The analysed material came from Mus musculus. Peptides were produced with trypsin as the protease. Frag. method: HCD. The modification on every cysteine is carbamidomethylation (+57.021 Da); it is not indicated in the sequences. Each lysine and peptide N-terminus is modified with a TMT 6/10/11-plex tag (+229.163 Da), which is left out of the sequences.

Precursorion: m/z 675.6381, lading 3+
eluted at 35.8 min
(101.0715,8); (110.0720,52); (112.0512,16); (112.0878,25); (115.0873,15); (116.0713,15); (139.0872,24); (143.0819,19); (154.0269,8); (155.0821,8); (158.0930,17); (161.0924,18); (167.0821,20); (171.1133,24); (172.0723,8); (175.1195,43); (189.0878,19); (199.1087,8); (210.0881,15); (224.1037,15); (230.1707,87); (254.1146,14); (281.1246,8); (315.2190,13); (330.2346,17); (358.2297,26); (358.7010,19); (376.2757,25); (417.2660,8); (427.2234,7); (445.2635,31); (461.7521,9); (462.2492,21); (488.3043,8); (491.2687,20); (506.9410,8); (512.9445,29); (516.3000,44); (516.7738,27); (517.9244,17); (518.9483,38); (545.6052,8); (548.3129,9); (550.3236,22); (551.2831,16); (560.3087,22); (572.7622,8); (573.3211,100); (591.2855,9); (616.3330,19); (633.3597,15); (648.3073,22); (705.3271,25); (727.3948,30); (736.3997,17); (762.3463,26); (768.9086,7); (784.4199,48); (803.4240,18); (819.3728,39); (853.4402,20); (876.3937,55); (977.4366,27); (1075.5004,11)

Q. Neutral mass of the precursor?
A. Neutral mass = 3 × (m/z − 1.00728) = 2023.892 Da.

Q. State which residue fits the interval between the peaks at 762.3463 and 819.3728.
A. Gap 57.0265: glycine (G), residue mass 57.0215.

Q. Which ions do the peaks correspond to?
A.
  175.12 y1 +R
  591.29 y7
  648.31 y8 +G
  705.33 y9 +G
  762.35 y10 +G
  819.37 y11 +G
  876.39 y12 +G
  977.44 y13 +T
  358.23 b1 +Q
  445.26 b2 +S
  516.30 b3 +A
  573.32 b4 +G
  784.42 b6 +PN
  158.09 y1-NH3
  853.44 b7-H3PO4
  330.23 a1
  417.27 a2
  488.30 a3
  172.07 GGG internal
  101.07 immonium Q
  112.09 immonium R-NH3
  230.17 tag ion

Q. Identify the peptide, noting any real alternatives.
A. QSAGPNS[+79.9663]PTGGGGGGGSGGTR (near certain)

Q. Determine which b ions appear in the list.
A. b1, b2, b3, b4 and b6.

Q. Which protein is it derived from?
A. Zinc finger SWIM domain-containing protein 8 (Zswim8, Q3UHH1), residues 47 to 67.

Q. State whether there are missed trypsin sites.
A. No, none.